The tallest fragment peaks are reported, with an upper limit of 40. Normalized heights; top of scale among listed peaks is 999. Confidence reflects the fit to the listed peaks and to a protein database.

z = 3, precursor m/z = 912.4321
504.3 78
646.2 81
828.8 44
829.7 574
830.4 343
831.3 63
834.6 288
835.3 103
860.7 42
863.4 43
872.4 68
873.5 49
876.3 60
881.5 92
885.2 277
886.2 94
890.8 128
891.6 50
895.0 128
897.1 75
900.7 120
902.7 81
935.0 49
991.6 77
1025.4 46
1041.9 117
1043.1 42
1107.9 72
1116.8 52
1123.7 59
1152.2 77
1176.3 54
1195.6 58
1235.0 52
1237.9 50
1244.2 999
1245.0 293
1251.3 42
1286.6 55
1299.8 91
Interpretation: M[Oxidation]TPSGYTLDQCIQTGVDNPGHPFIK
Confidence: fairly confident
Calculated monoisotopic mass: 2734.2731 Da
Error: +0.5 ppm
Explained intensity: 39%
Bonds covered: 6 of 24
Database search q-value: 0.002
Labelled peaks:
* 1244.2 = y23++
* 829.7 = y23+++
* 1041.9 = y19++
* 504.3 = y4
* 991.6 = y18++
* 1152.2 = y21++
* 1116.8 = b21++
* 935.0 = y17++

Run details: The protein sample was treated with trypsin for digestion. Dissociation method: CID. Fragment m/z values are accurate only to about 0.5.